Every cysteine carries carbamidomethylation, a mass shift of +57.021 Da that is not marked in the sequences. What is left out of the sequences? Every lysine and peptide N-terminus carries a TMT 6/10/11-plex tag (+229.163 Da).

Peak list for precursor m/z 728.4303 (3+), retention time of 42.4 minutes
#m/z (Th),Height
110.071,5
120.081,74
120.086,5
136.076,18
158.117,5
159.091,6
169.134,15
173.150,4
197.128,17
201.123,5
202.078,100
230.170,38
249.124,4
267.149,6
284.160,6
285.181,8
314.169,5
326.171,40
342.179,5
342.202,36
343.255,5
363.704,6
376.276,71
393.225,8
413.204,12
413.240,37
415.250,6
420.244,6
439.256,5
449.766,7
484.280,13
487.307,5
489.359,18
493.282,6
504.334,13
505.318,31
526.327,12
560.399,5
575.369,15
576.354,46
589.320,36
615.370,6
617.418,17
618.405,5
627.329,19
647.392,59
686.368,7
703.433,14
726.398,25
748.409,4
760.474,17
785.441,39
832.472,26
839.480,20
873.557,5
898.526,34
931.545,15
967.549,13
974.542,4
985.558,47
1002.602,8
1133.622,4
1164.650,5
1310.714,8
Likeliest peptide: MIDPVLSPVELLAAEK, 0.99
Molecular formula: C94[13C]8H173N19[15N]2O28S
Backbone bonds with an ion: 12 of 15
Matched peaks:
376.276	y_1
647.392	y_4
985.558	b_7
576.354	y_3
326.171	internal IDP
785.441	b_5
230.170	cleaved tag
589.320	b_3
342.202	internal VEL
898.526	b_6
505.318	y_2
760.474	y_5
967.549	b_7-H2O
413.204	internal SPVE
1310.714	b_10
1002.602	y_7
686.368	b_4
284.160	internal SPV
439.256	internal PVEL
487.307	y_2-H2O
873.557	y_6

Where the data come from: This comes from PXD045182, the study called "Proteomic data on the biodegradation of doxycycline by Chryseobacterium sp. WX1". The sample was obtained from Chryseobacterium sp. P567. Experimental condition: strain: WX1; material: cells; time: 24 h; medium: doxycycline degradation medium. The peptides come from proteins digested with trypsin. Setup: Orbitrap Exploris 480, HCD.